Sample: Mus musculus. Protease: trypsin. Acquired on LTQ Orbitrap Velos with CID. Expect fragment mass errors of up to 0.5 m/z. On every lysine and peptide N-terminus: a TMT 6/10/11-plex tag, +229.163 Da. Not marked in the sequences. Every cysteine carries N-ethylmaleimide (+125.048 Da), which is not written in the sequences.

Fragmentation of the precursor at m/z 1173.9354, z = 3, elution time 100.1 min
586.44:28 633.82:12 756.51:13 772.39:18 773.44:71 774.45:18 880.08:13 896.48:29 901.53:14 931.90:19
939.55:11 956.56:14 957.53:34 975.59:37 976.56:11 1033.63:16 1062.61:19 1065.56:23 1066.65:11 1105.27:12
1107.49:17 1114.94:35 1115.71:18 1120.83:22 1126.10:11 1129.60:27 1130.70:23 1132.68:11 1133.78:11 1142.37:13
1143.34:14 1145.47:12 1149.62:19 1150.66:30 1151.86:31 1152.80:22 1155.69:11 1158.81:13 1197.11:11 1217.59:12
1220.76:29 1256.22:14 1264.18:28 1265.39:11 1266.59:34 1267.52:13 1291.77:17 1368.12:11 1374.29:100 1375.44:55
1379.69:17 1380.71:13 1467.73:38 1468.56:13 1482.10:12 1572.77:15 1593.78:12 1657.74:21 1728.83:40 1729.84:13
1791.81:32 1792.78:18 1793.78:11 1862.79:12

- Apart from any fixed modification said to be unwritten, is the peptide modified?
  None.

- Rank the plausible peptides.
  VVETDPSPYCIVAPDTVIHCEGEPIK
Reliability: almost certain, 99%
Other candidates: none

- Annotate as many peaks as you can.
  586.44 = y(3); 772.39 = y(5); 901.53 = y(6); 1129.60 = y(7); 1266.59 = y(8); 633.82 = y(8)(2+); 1379.69 = y(9); 1791.81 = y(13); 896.48 = y(13)(2+); 931.90 = y(14)(2+); 1151.86 = y(17)(2+); 1374.29 = y(21)(2+); 1482.10 = y(23)(2+); 773.44 = b(5); 957.53 = b(7); 1217.59 = b(9); 1657.74 = b(12); 1728.83 = b(13); 1467.73 = b(23)(2+); 1572.77 = b(25)(2+); 939.55 = b(7)-H2O; 774.45 = b(5)+i; 1130.70 = y(7)+i; 1267.52 = y(8)+i; 1380.71 = y(9)+i; 1729.84 = b(13)+i; 1792.78 = y(13)+i

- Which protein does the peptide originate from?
  Transitional endoplasmic reticulum ATPase (Vcp, Q01853), residues 165 to 190.

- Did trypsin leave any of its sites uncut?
  Zero.

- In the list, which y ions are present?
  y3, y5, y6, y7, y8, y9, y13, y14, y17, y21 and y23.

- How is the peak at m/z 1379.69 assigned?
  The peak at m/z 1379.69 is assigned to y(9), which represents the last 9 residues (IHCEGEPIK), charge 1+.